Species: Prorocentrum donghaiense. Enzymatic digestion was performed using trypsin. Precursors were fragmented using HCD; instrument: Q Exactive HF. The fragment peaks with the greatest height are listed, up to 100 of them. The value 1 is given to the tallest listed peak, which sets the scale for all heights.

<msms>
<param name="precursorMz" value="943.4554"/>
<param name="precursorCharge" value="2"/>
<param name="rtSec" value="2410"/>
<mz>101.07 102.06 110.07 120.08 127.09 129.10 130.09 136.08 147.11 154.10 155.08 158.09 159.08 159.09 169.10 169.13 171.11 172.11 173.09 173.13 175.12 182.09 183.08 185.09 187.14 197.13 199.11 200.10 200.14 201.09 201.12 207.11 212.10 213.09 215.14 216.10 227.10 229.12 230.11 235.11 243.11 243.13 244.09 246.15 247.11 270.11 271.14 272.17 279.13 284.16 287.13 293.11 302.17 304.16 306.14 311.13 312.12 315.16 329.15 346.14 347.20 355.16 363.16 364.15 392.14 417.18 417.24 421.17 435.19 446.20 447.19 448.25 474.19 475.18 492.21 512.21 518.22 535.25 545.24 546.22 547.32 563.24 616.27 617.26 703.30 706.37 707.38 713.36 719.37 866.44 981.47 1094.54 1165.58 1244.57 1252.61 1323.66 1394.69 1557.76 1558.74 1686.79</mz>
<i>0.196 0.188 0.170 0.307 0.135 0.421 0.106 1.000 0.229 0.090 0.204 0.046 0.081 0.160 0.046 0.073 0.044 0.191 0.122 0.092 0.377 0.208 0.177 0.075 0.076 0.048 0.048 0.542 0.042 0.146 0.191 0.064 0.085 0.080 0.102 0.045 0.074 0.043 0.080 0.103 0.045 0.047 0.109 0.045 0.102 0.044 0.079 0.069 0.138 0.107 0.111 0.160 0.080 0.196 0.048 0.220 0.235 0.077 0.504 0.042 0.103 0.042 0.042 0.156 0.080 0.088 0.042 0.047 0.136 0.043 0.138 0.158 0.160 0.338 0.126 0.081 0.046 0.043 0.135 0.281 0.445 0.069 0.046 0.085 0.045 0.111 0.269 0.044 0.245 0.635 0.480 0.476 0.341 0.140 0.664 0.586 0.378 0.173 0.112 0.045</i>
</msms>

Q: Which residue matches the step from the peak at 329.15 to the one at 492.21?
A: The step is 163.06; tyrosine (Y) has residue mass 163.06 and matches it.

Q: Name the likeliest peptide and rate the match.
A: QAEYAASALDFGDVTTAR
Confidence: 90%

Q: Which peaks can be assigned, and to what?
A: 175.12 [y1]; 246.15 [y2]; 347.20 [y3]; 448.25 [y4]; 547.32 [y5]; 719.37 [y7]; 866.44 [y8]; 981.47 [y9]; 1094.54 [y10]; 1165.58 [y11]; 1252.61 [y12]; 1323.66 [y13]; 1394.69 [y14]; 1557.76 [y15]; 1686.79 [y16]; 200.10 [b2]; 329.15 [b3]; 492.21 [b4]; 563.24 [b5]; 158.09 [y1-17]; 182.09 [b2-18]; 183.08 [b2-17]; 311.13 [b3-18]; 312.12 [b3-17]; 474.19 [b4-18]; 475.18 [b4-17]; 545.24 [b5-18]; 546.22 [b5-17]; 616.27 [b6-18]; 617.26 [b6-17]; 703.30 [b7-18]; 101.07 [a1]; 172.11 [a2]; 535.25 [a5]; 155.08 [int. TA-18]; 159.08 [int. AS]; 173.09 [int. TA]; 173.13 [int. VT-28]; 201.09 [int. AE]; 201.12 [int. VT]; 207.11 [int. YA-28]; 212.10 [int. AAS-18]; 229.12 [int. LD]; 230.11 [int. AAS]; 235.11 [int. YA]; 284.16 [int. VTT-18]; 293.11 [int. EY]; 302.17 [int. VTT]; 306.14 [int. YAA]; 346.14 [int. AEY-18]; 364.15 [int. AEY]; 435.19 [int. AEYA]; 102.06 [Imm-E]; 120.08 [Imm-F]; 136.08 [Imm-Y]

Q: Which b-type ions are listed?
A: b2, b3, b4 and b5.